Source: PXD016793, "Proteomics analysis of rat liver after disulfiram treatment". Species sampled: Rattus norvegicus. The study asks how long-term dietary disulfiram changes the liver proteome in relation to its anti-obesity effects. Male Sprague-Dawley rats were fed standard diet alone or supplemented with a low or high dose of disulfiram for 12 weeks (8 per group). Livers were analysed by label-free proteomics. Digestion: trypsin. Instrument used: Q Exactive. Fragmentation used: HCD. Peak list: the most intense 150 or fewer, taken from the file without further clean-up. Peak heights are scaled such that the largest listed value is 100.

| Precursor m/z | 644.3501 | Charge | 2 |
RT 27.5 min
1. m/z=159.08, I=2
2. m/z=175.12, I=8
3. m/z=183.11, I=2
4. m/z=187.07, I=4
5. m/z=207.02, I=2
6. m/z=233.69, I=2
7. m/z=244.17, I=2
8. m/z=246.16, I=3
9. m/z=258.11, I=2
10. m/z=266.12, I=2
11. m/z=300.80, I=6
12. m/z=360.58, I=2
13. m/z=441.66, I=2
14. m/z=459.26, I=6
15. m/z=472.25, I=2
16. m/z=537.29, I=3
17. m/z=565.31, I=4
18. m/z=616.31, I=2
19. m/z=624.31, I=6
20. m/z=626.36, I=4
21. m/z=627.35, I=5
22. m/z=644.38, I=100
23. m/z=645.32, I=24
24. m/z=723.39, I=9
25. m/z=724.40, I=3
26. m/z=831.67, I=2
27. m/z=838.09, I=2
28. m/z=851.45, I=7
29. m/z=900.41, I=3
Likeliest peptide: VTVHQVSPQHR
Confidence: secure
Modifications: none
Chemical formula: C55H90N20O16
Error: +1.0 ppm
Intensity explained: 17%
Backbone bonds with an ion: 4 of 10
Taxon: Rattus norvegicus
Annotation: 723.39: y6; 175.12: y1; 851.45: y7; 565.31: b5; 537.29: y4; 724.40: y6 iso1; 266.12: int HQ; 183.11: b2-H2O